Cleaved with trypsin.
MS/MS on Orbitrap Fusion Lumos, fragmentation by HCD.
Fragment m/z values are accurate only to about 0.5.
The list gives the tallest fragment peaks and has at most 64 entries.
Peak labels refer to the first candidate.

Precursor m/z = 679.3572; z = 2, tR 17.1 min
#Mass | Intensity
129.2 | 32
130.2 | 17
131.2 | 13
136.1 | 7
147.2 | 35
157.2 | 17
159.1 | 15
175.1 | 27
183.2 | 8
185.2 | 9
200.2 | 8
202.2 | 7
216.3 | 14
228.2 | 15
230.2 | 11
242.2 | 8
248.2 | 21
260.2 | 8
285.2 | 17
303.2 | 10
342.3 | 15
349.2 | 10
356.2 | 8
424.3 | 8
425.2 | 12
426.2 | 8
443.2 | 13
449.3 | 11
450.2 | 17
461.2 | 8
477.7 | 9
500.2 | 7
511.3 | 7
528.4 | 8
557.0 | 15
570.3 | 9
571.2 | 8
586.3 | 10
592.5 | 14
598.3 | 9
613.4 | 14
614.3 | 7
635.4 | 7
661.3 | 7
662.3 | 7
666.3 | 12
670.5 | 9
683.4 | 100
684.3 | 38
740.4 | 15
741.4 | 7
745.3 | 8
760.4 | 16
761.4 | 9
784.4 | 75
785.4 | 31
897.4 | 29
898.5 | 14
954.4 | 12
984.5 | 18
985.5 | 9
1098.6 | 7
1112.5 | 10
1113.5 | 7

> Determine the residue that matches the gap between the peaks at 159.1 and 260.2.
The residue matching the gap of 101.1 is threonine (T), residue mass 101.0.

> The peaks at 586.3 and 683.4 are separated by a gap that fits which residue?
Measured gap 97.1 versus residue mass 97.1: a match to proline (P).

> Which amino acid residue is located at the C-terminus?
That is arginine (R).

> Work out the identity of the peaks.
y1 +R: 175.1
y5: 586.3
y6 +P: 683.4
y6 2+: 342.3
y7 +T: 784.4
y8 +I: 897.4
y8 2+: 449.3
y9 +S: 984.5
y10 +N: 1098.6
b2 +SA: 159.1
b3 +T: 260.2
b5 +NS: 461.2
y6-NH3: 666.3
b3-H2O: 242.2
b5-H2O: 443.2
precursor-H2O 2+: 670.5
y6 iso1: 684.3
y7 iso1: 785.4
y8 iso1: 898.5
y9 iso1: 985.5

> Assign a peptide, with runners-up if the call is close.
SATNSITPPSQVR - 99%

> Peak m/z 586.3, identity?
m/z 586.3 = y5; the last 5 residues (PSQVR), charge 1+.